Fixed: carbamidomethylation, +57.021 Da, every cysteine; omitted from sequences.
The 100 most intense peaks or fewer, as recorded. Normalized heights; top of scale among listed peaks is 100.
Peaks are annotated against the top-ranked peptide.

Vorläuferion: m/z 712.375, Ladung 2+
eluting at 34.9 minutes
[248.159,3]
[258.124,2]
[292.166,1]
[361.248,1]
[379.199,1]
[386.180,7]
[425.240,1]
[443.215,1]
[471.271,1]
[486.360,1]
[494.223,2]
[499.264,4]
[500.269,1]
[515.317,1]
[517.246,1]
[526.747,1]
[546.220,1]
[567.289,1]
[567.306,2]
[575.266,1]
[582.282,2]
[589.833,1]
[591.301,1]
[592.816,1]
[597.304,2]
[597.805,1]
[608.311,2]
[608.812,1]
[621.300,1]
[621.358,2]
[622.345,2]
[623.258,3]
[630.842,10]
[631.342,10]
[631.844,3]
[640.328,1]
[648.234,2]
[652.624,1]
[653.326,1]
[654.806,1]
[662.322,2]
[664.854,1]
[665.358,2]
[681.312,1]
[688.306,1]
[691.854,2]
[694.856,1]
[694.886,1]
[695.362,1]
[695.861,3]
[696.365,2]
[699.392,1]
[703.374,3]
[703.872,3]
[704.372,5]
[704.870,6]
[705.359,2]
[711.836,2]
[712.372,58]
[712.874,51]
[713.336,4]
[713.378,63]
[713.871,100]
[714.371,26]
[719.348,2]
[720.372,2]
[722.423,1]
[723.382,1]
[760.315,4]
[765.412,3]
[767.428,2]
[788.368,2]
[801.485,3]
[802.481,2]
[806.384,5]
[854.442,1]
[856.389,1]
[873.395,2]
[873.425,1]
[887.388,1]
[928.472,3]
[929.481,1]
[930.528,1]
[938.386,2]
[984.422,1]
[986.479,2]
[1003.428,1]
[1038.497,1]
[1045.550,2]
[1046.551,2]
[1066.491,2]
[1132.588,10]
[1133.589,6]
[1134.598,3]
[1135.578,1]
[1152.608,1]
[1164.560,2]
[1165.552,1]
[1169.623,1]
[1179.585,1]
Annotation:
486.360 y4
801.485 y6 +WE
930.528 y7 +E
1045.550 y8 +D
1132.588 y9 +S
630.842 y10 2+ +K
292.166 b2 +YK
379.199 b3 +S
494.223 b4 +D
623.258 b5 +E
938.386 b7 +WE
1164.560 b9 +LI
703.374 parent-H2O 2+
703.872 parent-NH3 2+
712.372 parent 2+
631.342 y10 2+ isotope
631.844 y10 2+ 2nd isotope
704.372 parent-NH3 2+ isotope
704.870 parent-NH3 2+ 2nd isotope
712.874 parent 2+ isotope
713.378 parent 2+ 2nd isotope
1046.551 y8 isotope
1133.589 y9 isotope
1134.598 y9 2nd isotope
Best candidate: YKSDEWELIIK
Match confidence: 99%
PTMs: none; Explained intensity: 50%; Neutral mass: 1422.735 Da

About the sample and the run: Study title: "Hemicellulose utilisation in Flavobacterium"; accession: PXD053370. The sample is from Flavobacterium sp. F52. Cultures harvested at mid-late growth, lysed by boiling in LDS buffer, single SDS-PAGE gel band excised, reduced/alkylated, trypsin digested; nanoLC-ESI-MS/MS on Orbitrap Fusion, 60 min gradient, 25 cm column; MaxQuant LFQ. Sample details: strain: DSM2064 (UW101); material: whole cells; medium: minimal A medium with glucose. Proteolysis: trypsin. MS/MS acquired on Orbitrap Fusion.